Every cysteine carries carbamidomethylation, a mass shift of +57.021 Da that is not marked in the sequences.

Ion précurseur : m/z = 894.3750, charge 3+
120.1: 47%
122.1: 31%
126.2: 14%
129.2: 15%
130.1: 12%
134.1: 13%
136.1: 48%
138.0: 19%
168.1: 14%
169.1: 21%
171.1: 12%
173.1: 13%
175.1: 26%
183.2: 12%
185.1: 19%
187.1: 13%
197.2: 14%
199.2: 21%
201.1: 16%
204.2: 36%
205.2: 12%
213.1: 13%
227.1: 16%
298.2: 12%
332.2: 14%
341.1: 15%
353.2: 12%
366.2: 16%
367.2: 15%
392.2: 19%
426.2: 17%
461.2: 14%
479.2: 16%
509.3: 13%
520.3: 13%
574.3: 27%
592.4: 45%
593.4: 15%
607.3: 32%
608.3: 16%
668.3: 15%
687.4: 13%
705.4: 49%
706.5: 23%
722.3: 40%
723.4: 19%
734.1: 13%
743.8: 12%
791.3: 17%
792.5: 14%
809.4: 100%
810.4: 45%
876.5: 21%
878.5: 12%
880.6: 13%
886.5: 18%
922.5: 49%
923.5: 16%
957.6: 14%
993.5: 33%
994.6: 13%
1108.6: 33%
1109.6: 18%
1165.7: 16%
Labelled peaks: 175.1 (y1), 520.3 (y4), 607.3 (y5), 722.3 (y6), 809.4 (y7), 922.5 (y8), 993.5 (y9), 1108.6 (y10), 880.6 (b16^2), 791.3 (y7-H2O), 392.2 (b5-H2O), 479.2 (b6-H2O), 592.4 (b7-H2O), 120.1 (imm. F), 136.1 (imm. Y), 593.4 (b7-H2O isotope), 608.3 (y5 isotope), 810.4 (y7 isotope), 923.5 (y8 isotope), 994.6 (y9 isotope), 1109.6 (y10 isotope)
Best match: GSPPASILS[Phospho]EDEFYDALSDSESER [very low, 35%]; alternatively GS[Phospho]PPASILSEDEFYDALSDSESER [very low, 35%]; alternatively GSPPAS[Phospho]ILSEDEFYDALSDSESER [very low, 15%]
The site of the modification is ambiguous.

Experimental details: Origin (species): Homo sapiens. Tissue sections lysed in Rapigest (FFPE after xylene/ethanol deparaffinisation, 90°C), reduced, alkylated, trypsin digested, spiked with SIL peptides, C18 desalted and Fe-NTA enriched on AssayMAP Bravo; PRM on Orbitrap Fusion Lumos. The sample: material: formalin-fixed paraffin-embedded brain tissue; clinical group: normal brain. Instrument | Orbitrap Fusion Lumos. Low-resolution MS/MS; allow 0.5 m/z on fragment masses.